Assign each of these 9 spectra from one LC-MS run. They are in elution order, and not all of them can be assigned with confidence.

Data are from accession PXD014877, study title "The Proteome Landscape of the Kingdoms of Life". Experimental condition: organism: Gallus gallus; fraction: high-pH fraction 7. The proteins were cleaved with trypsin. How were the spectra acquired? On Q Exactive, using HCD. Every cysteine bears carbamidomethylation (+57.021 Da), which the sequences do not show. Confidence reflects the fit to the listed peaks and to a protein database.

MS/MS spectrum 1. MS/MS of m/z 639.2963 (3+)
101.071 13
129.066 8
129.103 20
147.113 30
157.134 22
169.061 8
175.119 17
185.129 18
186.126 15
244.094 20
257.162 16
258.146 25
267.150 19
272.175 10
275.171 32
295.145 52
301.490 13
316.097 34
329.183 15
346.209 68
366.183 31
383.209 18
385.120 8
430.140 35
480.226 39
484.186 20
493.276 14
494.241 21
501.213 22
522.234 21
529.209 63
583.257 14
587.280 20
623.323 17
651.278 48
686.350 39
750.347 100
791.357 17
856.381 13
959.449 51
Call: ALGQEDGNATPAEQSDGQK - high, 90%
Elemental formula: C76H122N24O34 | Precursor mass error: +6.0 ppm | Observed mass: 1914.867 Da | Order not fixed by the main ion series: A1-L2, G3-A9, P11-A12, E13-G17
Interpreted peaks:
  147.113 y1
  275.171 y2
  791.357 y7
  959.449 y9
  480.226 y9^2
  185.129 b2
  856.381 b9
  129.103 y1-H2O
  257.162 y2-H2O
  258.146 y2-NH3
  522.234 y10-NH3^2
  157.134 a2
  101.071 imm. Q

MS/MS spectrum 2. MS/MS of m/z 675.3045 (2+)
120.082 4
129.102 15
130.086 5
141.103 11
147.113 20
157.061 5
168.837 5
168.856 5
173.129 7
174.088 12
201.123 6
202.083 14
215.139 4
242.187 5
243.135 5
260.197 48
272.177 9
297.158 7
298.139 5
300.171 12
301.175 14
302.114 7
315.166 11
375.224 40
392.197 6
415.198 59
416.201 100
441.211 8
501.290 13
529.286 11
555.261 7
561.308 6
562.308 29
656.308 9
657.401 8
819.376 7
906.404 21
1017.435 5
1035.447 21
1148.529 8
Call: NSLESYTYNMK - very high, 99%
Elemental formula: C58H88N14O21S | Precursor mass error: -1.8 ppm | Observed mass: 1348.594 Da | Order not fixed by the main ion series: N1-S2, N9-M10
Interpreted peaks:
  147.113 y1
  392.197 y3
  555.261 y4
  656.308 y5
  819.376 y6
  906.404 y7
  1035.447 y8
  1148.529 y9
  202.083 b2
  315.166 b3
  129.102 y1-H2O
  130.086 y1-NH3
  1017.435 y8-H2O
  297.158 b3-H2O
  298.139 b3-NH3
  174.088 a2

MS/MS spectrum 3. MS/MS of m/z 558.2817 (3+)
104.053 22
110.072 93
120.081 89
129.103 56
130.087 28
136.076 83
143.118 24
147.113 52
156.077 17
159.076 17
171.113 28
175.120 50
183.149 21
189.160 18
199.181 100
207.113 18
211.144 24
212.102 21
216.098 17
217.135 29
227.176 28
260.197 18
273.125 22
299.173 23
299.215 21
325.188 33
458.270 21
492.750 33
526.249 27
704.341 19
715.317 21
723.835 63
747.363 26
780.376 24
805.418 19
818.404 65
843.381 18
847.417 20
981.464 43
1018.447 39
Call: LIDVNHYASDEVAAR - high, 90%
Elemental formula: C72H113N21O25 | Precursor mass error: +1.0 ppm | Observed mass: 1671.823 Da | Order not fixed by the main ion series: D3-H6, S9-A14
Interpreted peaks:
  175.120 y1
  747.363 y7
  818.404 y8
  981.464 y9
  723.835 y13^2
  780.376 y14^2
  227.176 b2
  715.317 y13-NH3^2
  199.181 a2
  143.118 internal VA-CO
  159.076 internal AS
  171.113 internal VA
  110.072 imm. H
  136.076 imm. Y

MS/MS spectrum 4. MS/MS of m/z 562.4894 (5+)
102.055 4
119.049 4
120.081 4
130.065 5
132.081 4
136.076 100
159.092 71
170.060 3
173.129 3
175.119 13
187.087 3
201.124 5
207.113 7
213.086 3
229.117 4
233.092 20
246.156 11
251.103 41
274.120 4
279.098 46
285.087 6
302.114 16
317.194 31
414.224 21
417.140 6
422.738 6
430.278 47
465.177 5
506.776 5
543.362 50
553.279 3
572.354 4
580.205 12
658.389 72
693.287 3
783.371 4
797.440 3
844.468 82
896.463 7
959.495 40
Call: SLQHRPSPSAEEWELIHVVTEAHR - low, 60%
Observed mass: 2807.411 Da
Interpreted peaks:
  175.119 y1
  201.124 b2
  173.129 a2
  102.055 imm. E
  159.092 imm. W
Probably mixed in: YDWDLLAAR (2+, m/z 561.78): y2 246.156, b2 279.098, y3 317.194, y4 430.278, b3 465.177, y5 543.362, b4 580.205, y6 658.389, b5 693.287, y7 844.468, y8 959.495

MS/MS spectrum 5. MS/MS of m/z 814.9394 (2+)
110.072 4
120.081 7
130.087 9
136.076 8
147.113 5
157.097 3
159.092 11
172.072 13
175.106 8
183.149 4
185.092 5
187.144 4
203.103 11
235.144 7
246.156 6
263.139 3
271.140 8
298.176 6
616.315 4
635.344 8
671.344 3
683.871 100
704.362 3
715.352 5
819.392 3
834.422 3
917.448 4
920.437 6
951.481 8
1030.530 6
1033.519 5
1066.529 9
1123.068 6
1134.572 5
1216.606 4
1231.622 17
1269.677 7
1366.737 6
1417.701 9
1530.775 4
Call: YVPPENIQSILEAR - low, 60%
Observed mass: 1627.864 Da
Interpreted peaks:
  246.156 y2
  1269.677 y11
  635.344 y11^2
  1366.737 y12
  683.871 y12^2
  263.139 b2
  235.144 a2
  136.076 imm. Y

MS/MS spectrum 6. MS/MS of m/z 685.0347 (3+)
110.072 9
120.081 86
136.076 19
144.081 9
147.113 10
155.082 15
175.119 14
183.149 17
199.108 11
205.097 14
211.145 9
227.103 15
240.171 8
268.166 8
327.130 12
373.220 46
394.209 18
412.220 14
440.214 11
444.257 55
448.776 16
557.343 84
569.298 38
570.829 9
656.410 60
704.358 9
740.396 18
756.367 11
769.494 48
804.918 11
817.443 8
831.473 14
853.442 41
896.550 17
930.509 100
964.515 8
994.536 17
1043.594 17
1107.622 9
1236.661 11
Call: LGLGHDYISSNPELPTLVK - low, 60%
Observed mass: 2052.082 Da
Interpreted peaks:
  147.113 y1
  896.550 y8
  448.776 y8^2
  756.367 b7
  110.072 imm. H
  136.076 imm. Y

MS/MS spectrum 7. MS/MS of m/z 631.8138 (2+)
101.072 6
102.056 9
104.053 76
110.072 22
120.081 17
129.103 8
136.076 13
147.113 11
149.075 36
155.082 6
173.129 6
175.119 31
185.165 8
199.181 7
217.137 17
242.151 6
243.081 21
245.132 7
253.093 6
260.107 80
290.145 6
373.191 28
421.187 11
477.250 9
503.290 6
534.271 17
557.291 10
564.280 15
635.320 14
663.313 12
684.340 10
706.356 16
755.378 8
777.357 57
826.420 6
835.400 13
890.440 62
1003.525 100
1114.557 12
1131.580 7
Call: MQLLNELMDR - very high, 99%
Elemental formula: C52H91N15O17S2 | Precursor mass error: -2.2 ppm | Observed mass: 1261.613 Da | Order not fixed by the main ion series: none
Interpreted peaks:
  175.119 y1
  290.145 y2
  421.187 y3
  534.271 y4
  663.313 y5
  777.357 y6
  890.440 y7
  1003.525 y8
  1131.580 y9
  260.107 b2
  373.191 b3
  1114.557 y9-NH3
  557.291 y9-H2O^2
  243.081 b2-NH3
  242.151 internal QL
  101.072 imm. Q
  102.056 imm. E
  104.053 imm. M
Probably mixed in: MLGDPGLAATMEAASGCIK (3+, m/z 631.64): y1 147.113, b2 245.132, y4 477.250, y5 564.280, y6 635.320, b7 684.340, y7 706.356, b8 755.378, y8 835.400

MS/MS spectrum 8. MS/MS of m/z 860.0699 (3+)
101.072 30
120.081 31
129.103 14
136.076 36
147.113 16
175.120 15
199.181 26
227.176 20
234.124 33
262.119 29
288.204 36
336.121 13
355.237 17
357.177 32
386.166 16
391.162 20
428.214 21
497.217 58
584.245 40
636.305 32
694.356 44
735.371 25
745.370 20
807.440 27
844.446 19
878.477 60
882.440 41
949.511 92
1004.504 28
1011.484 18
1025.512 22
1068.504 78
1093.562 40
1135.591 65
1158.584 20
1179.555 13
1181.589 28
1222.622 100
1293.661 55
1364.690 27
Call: ILQSSSEVGYDAM[Oxidation]LGEFVNM[Oxidation]VEK - very high, 99%
Elemental formula: C111H176N26O40S2 | Precursor mass error: -3.9 ppm | Observed mass: 2577.188 Da | Order not fixed by the main ion series: S4-E7, G9-D11, A12-M13, N19-E22
Interpreted peaks:
  147.113 y1
  636.305 y5
  735.371 y6
  882.440 y7
  1011.484 y8
  1068.504 y9
  1181.589 y10
  227.176 b2
  355.237 b3
  745.370 b7
  844.446 b8
  1179.555 b11
  129.103 y1-H2O
  1004.504 y9-CH4SO
  199.181 a2
  336.121 internal GYD
  101.072 imm. Q
  120.081 imm. F
  136.076 imm. Y
Probably mixed in: LDQAASWAAIYQDIR (2+, m/z 860.93): y1 175.120, y2 288.204, b3 357.177, b4 428.214, y5 694.356, y6 807.440, y7 878.477, y8 949.511, y9 1135.591, y10 1222.622, y11 1293.661, y12 1364.690

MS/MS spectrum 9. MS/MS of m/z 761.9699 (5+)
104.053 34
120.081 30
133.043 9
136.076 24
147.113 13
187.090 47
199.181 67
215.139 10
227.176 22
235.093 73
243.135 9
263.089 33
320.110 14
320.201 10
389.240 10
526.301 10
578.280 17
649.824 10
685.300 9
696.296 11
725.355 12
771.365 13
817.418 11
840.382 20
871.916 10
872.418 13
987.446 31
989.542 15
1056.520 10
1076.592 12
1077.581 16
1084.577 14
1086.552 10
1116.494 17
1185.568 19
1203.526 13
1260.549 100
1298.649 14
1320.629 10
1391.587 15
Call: LITGCYNILAHHSDPNSGLDESILEECLQHLEK - high, 90%
Elemental formula: C163H257N45O56S2 | Precursor mass error: +1.2 ppm | Observed mass: 3804.813 Da | Order not fixed by the main ion series: T3-L19, D20-I23, E26-Q29, L31-E32
Interpreted peaks:
  147.113 y1
  389.240 y3
  526.301 y4
  1056.520 y8
  1185.568 y9
  1298.649 y10
  649.824 y10^2
  871.916 y14^2
  227.176 b2
  199.181 a2
  133.043 imm. C(cam)
  136.076 imm. Y
  872.418 y14^2+i